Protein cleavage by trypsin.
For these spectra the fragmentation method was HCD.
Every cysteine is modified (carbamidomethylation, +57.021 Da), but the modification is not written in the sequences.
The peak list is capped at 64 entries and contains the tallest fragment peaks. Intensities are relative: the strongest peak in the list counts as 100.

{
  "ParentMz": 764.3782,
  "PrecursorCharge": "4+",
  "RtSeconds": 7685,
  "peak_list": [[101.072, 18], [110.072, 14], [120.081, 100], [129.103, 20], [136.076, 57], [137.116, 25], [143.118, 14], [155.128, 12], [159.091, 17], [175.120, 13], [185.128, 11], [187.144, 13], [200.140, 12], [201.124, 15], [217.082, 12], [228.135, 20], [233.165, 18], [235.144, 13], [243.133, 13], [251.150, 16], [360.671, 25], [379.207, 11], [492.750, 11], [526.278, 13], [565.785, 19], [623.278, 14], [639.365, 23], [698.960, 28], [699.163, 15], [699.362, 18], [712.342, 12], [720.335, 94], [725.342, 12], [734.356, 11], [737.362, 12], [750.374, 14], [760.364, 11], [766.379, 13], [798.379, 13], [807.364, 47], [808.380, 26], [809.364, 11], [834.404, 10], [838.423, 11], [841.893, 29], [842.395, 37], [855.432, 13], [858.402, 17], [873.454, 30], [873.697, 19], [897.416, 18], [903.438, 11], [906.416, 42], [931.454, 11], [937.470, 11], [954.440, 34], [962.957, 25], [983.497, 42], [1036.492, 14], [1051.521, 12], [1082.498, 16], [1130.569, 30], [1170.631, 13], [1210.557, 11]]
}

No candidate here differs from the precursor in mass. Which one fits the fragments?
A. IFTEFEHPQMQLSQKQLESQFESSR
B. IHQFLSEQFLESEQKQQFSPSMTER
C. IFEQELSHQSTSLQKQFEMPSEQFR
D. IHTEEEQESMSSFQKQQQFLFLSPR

The peptide is IHQFLSEQFLESEQKQQFSPSMTER (B). Matched b and y ion counts: 3 for A, 21 for B, 3 for C and 2 for D.

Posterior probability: 99%
Identified fragments: {"imm. F": 120.081, "y_6": 720.335, "y_7": 807.364, "y_15++": 906.416, "b_8": 983.497, "y_14++ isotope": 842.395, "y_8": 954.440, "b_9": 1130.569, "y_14++": 841.893, "y_16++": 962.957, "y_6++": 360.671, "b_5": 639.365, "b_9++": 565.785, "y_15-H2O++": 897.416, "imm. Q": 101.072, "b_2": 251.150, "y_9": 1082.498, "internal LS": 201.124, "y_5": 623.278, "imm. H": 110.072, "y_17++": 1036.492, "b_7": 855.432, "internal LE": 243.133, "y_1": 175.120, "y_13++": 798.379, "b_4": 526.278, "y_12-NH3++": 725.342, "internal SE": 217.082, "y_10": 1210.557, "b_3": 379.207}